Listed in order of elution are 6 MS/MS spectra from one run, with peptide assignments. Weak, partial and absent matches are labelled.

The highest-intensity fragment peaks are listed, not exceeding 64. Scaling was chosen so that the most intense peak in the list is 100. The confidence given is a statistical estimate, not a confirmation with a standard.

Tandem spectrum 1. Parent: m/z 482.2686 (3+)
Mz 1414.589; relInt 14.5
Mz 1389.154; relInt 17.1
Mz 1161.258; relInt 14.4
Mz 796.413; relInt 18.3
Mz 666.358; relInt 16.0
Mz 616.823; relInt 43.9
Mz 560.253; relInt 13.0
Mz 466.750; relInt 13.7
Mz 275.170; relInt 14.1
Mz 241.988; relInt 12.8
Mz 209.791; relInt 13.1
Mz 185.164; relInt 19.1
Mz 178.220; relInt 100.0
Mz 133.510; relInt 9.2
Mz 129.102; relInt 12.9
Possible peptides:
1) LVK[+114.0429]GHAYSVTGAK, probability 0.90
Ions assigned:
- 616.823: y11²⁺
- 185.164: a2
- 796.413: y8
- 666.358: y12²⁺
- 275.170: y3
- 129.102: y1-H2O

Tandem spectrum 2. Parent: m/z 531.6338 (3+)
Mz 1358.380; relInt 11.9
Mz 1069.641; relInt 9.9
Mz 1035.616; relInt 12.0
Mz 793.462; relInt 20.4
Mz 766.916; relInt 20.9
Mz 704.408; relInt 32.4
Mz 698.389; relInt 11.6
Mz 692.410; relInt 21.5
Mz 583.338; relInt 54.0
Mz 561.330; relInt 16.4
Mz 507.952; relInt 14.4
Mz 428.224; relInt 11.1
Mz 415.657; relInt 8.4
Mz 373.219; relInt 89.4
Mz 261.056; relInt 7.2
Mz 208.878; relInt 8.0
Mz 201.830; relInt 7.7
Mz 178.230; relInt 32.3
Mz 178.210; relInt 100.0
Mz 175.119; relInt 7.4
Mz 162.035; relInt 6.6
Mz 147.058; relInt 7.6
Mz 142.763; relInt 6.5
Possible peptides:
1) ANK[+114.0429]TPLRPLDPTR, probability 0.90
Ions assigned:
- 373.219: y3
- 583.338: y10²⁺
- 704.408: y11²⁺
- 692.410: internal PLRPLD
- 507.952: y12³⁺
- 698.389: y6
- 428.224: b3
- 175.119: y1

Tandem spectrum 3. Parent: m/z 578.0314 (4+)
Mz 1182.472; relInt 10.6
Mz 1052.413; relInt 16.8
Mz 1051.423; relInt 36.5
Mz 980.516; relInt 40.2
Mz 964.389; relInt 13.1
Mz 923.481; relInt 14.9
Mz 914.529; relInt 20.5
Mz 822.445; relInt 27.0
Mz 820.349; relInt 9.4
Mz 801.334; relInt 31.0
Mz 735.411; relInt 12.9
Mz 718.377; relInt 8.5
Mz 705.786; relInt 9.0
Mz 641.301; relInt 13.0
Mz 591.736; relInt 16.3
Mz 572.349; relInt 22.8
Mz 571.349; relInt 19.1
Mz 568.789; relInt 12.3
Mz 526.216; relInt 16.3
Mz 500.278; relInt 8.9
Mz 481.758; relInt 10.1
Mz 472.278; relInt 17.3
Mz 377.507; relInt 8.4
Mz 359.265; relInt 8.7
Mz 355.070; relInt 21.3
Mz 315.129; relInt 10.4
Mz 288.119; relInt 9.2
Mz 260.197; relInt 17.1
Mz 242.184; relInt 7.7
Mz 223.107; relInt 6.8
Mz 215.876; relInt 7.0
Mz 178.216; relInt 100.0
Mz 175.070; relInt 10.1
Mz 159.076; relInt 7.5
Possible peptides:
1) IKVSK[+114.0429]ASADLMSYC[+57.0215]EEHAR, probability 0.75
2) IK[+114.0429]VSKASADLMSYC[+57.0215]EEHAR, probability 0.10
The site of the modification is ambiguous.
Ions assigned for the leading candidate:
- 1051.423: y8
- 801.334: y6
- 526.216: y8²⁺
- 591.736: y9²⁺
- 964.389: y7
- 641.301: y5
- 1182.472: y9
- 820.349: y14²⁺
- 705.786: y11²⁺
- 500.278: internal VSK[+114.0429]A
- 242.184: b2

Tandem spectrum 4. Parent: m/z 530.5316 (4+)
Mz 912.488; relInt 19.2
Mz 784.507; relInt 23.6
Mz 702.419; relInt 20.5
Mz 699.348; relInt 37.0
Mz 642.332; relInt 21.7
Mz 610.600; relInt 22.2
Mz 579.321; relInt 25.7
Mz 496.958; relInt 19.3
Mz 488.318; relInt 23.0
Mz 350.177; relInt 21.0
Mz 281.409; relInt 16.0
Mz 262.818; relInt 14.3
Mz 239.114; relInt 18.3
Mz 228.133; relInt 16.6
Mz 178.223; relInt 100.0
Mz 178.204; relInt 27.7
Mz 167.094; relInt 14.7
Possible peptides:
1) MLHFLTAVVGSTC[+57.0215]DVK[+114.0429]VK, probability 0.55
Ions assigned:
- 488.318: y3
- 642.332: b5
- 702.419: y5

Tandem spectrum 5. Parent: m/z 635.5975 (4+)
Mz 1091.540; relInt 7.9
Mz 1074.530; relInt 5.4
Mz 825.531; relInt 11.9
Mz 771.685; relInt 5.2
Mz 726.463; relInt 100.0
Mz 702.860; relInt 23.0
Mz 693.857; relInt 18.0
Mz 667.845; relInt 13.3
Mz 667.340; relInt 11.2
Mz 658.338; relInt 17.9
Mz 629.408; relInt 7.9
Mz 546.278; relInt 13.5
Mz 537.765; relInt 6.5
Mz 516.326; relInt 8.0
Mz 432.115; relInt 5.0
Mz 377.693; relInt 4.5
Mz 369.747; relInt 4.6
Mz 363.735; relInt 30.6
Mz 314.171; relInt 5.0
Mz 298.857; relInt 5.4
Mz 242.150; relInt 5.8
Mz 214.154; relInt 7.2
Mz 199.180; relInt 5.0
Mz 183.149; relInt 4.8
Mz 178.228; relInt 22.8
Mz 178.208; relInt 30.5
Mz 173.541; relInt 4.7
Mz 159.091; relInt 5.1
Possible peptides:
1) QISQEHTPVALEAYFVPLVK[+114.0429]R, probability 0.90
Ions assigned:
- 726.463: y5
- 363.735: y5²⁺
- 702.860: b13²⁺
- 693.857: b13-H2O²⁺
- 658.338: b12-H2O²⁺
- 546.278: b10²⁺
- 667.845: b12²⁺ isotope
- 825.531: y6
- 667.340: b12²⁺
- 516.326: y3
- 629.408: y4
- 1091.540: b10
- 214.154: a2
- 537.765: b10-NH3²⁺
- 242.150: b2
- 1074.530: b10-NH3
- 314.171: internal ALE

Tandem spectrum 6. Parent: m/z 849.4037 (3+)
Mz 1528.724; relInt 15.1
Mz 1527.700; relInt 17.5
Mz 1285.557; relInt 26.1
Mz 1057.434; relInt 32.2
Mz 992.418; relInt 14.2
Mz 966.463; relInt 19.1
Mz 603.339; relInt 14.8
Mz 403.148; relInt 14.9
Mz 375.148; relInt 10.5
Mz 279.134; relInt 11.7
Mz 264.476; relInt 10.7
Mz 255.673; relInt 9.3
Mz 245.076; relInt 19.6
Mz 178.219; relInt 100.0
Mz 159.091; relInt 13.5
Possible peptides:
1) SADEVLFTGVK[+114.0429]EVDDFFEQEK, probability 0.90
Ions assigned:
- 1057.434: y8
- 1285.557: y10
- 966.463: y15²⁺
- 1527.700: y11
- 403.148: b4

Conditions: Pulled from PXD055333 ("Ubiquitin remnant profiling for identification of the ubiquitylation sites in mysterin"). Organism of origin: Homo sapiens. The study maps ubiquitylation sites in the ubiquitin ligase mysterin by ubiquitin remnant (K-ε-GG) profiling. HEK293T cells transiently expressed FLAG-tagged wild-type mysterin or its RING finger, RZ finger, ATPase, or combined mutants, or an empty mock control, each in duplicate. Conditions of this sample: strain: HEK293T; material: cells; genotype: mysterin RING finger and RZ finger mutant (H4014N/H4509A) overexpression; extract: K-ε-GG ubiquitin remnant peptide enrichment. For digestion, trypsin was used. The spectra come from Orbitrap Fusion Lumos, and fragmentation was by HCD.